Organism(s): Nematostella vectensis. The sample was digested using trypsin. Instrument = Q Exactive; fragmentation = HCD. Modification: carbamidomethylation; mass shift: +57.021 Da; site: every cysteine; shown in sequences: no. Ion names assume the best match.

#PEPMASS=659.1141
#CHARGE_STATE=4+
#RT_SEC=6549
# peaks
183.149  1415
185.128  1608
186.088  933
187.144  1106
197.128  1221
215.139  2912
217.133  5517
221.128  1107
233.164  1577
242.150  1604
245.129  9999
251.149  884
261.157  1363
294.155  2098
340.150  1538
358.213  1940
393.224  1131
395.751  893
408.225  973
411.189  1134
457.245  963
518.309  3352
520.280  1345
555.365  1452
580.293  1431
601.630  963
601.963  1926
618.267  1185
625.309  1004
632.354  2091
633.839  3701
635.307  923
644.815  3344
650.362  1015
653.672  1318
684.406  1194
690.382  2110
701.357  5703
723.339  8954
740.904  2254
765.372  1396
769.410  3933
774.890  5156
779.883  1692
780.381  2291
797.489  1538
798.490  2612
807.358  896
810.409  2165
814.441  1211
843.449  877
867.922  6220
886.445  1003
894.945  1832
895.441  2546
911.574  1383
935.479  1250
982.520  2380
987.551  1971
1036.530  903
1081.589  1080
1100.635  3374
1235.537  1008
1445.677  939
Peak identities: y4 (518.31), y5 (632.35), y6 (769.41), y8 (982.52), y9 (1081.59), y11++ (633.84), y12++ (690.38), y13++ (740.90), y14++ (814.44), b2 (294.16), b3 (393.22)
Proposed peptide: [+43.0058]-LHVKPSISTFTLGQVNVHNPFVR (0.65)